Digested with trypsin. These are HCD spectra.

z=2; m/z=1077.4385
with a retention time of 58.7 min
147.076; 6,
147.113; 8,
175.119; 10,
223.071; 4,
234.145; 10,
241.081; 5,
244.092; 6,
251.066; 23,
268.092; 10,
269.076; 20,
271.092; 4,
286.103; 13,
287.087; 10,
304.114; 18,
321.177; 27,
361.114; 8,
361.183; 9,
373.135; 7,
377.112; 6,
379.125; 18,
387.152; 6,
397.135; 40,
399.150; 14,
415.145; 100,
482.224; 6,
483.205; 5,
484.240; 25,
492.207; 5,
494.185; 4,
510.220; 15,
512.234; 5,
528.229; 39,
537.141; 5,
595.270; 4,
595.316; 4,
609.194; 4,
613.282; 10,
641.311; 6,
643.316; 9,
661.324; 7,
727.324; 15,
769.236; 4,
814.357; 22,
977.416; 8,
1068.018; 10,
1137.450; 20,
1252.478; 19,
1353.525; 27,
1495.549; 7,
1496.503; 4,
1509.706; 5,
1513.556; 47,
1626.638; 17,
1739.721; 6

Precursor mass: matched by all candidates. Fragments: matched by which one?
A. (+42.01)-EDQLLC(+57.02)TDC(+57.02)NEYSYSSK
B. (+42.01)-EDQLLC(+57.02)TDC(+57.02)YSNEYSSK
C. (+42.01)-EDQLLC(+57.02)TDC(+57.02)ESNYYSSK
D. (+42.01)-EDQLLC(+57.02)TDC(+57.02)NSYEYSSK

Answer: B ((+42.01)-EDQLLC(+57.02)TDC(+57.02)YSNEYSSK). The b and y ion matches total 15 for A, 18 for B, 15 for C and 16 for D.

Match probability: 0.99
Matched peaks:
ion	m/z
b3	415.145
y12	1513.556
b3-H2O	397.135
b4	528.229
y11	1353.525
y3	321.177
y4	484.240
y7	814.357
b2-H2O	269.076
y9	1137.450
y10	1252.478
y13	1626.638
b4-H2O	510.220
y6	727.324
y5	613.282
y2	234.145
b2	287.087
y8	977.416
y1	147.113
y12-H2O	1495.549
DQ internal	244.092
a3	387.152
b5	641.311
C(+57.02)TD internal	377.112
y14	1739.721
C(+57.02)TDC(+57.02) internal	537.141
YSNE internal	494.185
y5-H2O	595.270